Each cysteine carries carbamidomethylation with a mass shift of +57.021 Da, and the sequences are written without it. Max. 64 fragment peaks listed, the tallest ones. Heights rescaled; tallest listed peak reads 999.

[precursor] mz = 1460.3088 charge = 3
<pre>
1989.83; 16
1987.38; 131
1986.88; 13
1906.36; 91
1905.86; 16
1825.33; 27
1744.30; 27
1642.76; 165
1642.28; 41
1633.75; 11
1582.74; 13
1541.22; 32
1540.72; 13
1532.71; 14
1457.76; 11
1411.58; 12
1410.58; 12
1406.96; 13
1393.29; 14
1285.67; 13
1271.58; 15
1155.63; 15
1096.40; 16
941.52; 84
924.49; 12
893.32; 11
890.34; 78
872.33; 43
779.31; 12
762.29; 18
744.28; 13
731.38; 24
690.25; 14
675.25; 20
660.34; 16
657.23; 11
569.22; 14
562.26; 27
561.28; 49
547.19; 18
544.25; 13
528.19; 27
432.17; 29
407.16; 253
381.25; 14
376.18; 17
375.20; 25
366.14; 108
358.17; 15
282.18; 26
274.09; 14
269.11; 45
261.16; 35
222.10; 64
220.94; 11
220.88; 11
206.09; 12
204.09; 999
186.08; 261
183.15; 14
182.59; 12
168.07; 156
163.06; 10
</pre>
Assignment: MHYDQSQPPYYN(HexNAc4Hex3)VTAMNVPIAVWNGGK, probable, 90%
PTMs: an N-glycan of composition HexNAc4Hex3 on N12
Mass error: -0.8 ppm
Matched intensity: 67%
Bond coverage: 15 of 26
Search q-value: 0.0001
Neutral mass: 4377.905 Da
Residues the ladder does not order: M1-H2, P8-Y11, N12-V13, T14-A15, M16-V18, P19-I20, G25-K27
Explained peaks: ox HexNAc-2H2O = 168.07, ox HexNAc-H2O = 186.08, ox HexNAc = 204.09, y3 = 261.16, b2 = 269.11, int. PIA = 282.18, y4-NH3 = 358.17, ox HexHexNAc = 366.14, y4 = 375.20, int. VPIA = 381.25, b3 = 432.17, ox Hex2HexNAc = 528.19, y5-NH3 = 544.25, b4 = 547.19, y5 = 561.28, y6 = 660.34, b5 = 675.25, y7 = 731.38, b6-H2O = 744.28, b6 = 762.29, b7-H2O = 872.33, b7 = 890.34, y9-NH3 = 924.49, y9 = 941.52, y12 = 1285.67, b11 = 1410.58, b11 iso1 = 1411.58, y14 = 1457.76, Y0²⁺ = 1540.72, Y0²⁺ iso1 = 1541.22, Y4²⁺ = 1905.86, Y5²⁺ = 1986.88

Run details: Protease for the digest: trypsin. MS2 fragmentation method: HCD.